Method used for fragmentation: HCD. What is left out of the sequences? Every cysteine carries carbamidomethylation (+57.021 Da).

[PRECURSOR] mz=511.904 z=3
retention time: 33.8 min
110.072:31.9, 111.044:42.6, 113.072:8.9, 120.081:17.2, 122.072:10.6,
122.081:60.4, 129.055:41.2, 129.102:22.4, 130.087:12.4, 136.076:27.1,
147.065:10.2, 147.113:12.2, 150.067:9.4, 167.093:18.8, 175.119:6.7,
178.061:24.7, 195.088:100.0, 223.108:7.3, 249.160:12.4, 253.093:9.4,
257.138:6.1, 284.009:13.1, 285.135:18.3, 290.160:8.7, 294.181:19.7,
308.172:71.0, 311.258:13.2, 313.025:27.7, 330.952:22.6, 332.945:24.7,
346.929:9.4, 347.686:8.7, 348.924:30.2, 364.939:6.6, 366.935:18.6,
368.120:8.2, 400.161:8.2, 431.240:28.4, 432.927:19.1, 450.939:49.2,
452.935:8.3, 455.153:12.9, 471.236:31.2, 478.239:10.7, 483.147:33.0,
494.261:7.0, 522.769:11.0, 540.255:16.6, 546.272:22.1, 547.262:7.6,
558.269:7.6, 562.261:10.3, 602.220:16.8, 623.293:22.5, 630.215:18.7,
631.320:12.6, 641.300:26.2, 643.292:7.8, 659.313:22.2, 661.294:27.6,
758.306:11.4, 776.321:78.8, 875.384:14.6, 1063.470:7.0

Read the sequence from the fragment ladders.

The precursor is at m/z 511.904, its charge is 3+, and its neutral mass is 1532.690 Da.

Series: y; read from: C-terminus; start: water plus a proton (19.018):
y1 147.113: +128.095 = K
y2 294.181: +147.068 = F
y3 431.240: +137.059 = H
y4 546.272: +115.032 = D
y5 661.294: +115.022 = D
y6 776.321: +115.027 = D
y7 875.384: +99.063 = V
y9 1063.470: +188.086 = a gap that fits S + T (order open)
Final y -> MH+: 470.23 = a gap of unknown composition

b series, read from the N-terminus, starting from a proton (1.007):
b2 195.088: +194.081 = a gap that fits G + H (order open)
b3 308.172: +113.084 = L/I
b4 471.236: +163.064 = Y
b5 558.269: +87.033 = S
b6 659.313: +101.044 = T

These singly charged ions give only part of the sequence: (194.081 Da)LYSTVDDDHFK. Read L as L or I.

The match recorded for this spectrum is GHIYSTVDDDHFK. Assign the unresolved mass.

GH accounts for the 194.081 gap (calc. 194.080).
The peptide's calculated mass is 1532.690 Da.

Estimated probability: 99%
What each peak is:
110.072	imm(H)
120.081	imm(F)
129.102	y1-H2O
130.087	y1-NH3
136.076	imm(Y)
147.113	y1
167.093	a2
195.088	b2
253.093	int DH
257.138	int HF-CO
285.135	int HF
290.160	b3-H2O
294.181	y2
308.172	b3
368.120	int DDH
400.161	int DHF
431.240	y3
471.236	b4
483.147	int DDDH
540.255	b5-H2O
546.272	y4
558.269	b5
631.320	a6
641.300	b6-H2O
659.313	b6
661.294	y5
758.306	y6-H2O
776.321	y6
875.384	y7
1063.470	y9